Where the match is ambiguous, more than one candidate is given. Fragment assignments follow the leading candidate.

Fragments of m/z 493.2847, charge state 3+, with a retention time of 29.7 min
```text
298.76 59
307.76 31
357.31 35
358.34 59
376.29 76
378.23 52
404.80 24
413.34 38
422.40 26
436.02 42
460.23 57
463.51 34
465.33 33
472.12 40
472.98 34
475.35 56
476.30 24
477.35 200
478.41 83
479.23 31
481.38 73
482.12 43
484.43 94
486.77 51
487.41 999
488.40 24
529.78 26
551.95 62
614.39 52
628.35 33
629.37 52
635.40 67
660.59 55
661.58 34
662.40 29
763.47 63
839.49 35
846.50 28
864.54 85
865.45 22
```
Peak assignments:
ion	m/z
y2	477.35
b5	864.54
y2 M+1	478.41
y1	376.29
b3	635.40
b4	763.47
b7^2+	551.95
y3	614.39
y6^2+	486.77
b5-H2O	846.50
y5^2+	422.40
b5 M+1	865.45
Sequence: [+229.1629]-YIEQTHTK[+229.1629], probability 99%
PTMs: a TMT 6/10/11-plex tag on the N-terminus and a TMT 6/10/11-plex tag on K8
Intensity explained: 28%
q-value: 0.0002
Neutral mass: 1476.832 Da

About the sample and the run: Derived from Homo sapiens. The sample: fraction: 2. Digestion of the proteins employed trypsin. Instrument used: Orbitrap Fusion Lumos. Fragmentation used: CID. MS2 resolution: low (0.5 m/z tolerance).